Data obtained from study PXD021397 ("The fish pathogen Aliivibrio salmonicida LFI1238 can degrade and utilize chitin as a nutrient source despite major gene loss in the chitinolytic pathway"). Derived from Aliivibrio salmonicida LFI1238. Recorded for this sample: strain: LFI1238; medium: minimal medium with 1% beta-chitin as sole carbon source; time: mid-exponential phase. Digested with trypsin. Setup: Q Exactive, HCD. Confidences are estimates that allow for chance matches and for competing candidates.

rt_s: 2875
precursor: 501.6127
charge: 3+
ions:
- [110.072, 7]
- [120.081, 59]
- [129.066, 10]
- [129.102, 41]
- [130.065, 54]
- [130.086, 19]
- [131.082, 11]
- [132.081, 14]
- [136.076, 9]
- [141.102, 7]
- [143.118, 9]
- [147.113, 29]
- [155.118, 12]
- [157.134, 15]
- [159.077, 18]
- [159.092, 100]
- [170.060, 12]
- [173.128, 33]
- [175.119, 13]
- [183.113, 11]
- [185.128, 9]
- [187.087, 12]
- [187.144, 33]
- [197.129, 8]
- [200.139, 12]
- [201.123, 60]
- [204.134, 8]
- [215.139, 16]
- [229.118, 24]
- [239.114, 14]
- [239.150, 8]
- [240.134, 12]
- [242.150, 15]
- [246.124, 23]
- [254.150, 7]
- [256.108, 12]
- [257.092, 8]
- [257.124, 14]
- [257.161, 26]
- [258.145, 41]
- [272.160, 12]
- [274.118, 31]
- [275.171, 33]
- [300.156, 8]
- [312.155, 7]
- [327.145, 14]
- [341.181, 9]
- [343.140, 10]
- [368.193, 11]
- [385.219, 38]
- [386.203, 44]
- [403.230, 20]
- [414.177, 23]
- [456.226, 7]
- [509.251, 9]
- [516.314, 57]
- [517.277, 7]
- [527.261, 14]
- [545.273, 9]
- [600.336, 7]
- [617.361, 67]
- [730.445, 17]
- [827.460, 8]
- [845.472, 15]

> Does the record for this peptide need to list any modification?
No, none.

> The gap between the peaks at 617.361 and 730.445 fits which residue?
Between the peaks lies a gap of 113.084, matching leucine or isoleucine (L/I), for which the residue mass is 113.084.

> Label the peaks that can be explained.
{"y1": 147.113, "y2": 275.171, "y3": 403.230, "y4": 516.314, "y5": 617.361, "y6": 730.445, "y7": 845.472, "b2": 201.123, "b5": 545.273, "y1-H2O": 129.102, "y1-NH3": 130.086, "y2-H2O": 257.161, "y2-NH3": 258.145, "y3-H2O": 385.219, "y3-NH3": 386.203, "y5-NH3": 600.336, "y7-H2O": 827.460, "b2-H2O": 183.113, "b4-H2O": 456.226, "b5-H2O": 527.261, "a2": 173.128, "a5": 517.277, "int. SA-CO": 131.082, "int. AL-CO": 157.134, "int. SA": 159.077, "int. AL": 185.128, "int. LT-CO": 187.144, "int. LT-H2O": 197.129, "int. LT": 215.139, "int. LD": 229.118, "int. LQ": 242.150, "int. SW-CO": 246.124, "int. SAL-H2O": 254.150, "int. SW-H2O": 256.108, "int. QQ": 257.124, "int. SAL": 272.160, "int. SW": 274.118, "int. ALD": 300.156, "Imm-W": 159.092}

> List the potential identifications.
1. LSWSALDLTLQQK (99%)

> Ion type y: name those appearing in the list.
y1, y2, y3, y4, y5, y6 and y7.

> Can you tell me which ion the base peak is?
mz=159.092; ion=Imm-W; description=the immonium ion of tryptophan

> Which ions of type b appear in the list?
b2 and b5.